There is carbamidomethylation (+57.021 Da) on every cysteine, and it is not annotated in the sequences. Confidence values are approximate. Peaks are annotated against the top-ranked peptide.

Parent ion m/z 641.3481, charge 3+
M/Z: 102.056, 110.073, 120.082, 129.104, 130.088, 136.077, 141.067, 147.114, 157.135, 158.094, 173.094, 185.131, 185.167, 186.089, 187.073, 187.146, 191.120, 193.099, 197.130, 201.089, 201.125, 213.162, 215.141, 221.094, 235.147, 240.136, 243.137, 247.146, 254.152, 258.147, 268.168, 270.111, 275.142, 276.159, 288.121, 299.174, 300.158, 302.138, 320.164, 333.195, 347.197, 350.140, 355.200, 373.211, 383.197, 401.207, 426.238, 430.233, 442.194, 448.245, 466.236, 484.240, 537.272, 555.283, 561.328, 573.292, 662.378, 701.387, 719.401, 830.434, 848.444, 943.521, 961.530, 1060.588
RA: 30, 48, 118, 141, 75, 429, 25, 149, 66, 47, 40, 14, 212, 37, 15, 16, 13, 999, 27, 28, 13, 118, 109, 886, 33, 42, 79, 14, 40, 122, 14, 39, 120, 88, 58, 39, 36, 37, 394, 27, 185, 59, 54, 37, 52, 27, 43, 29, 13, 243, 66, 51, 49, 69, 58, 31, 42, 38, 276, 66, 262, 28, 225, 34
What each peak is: no ion series assigned
Likeliest peptide: none found

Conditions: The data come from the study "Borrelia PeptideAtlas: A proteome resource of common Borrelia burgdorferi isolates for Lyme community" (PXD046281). This one is from Borreliella burgdorferi. The sample: strain: B31; time: stationary phase; method: Q Exactive.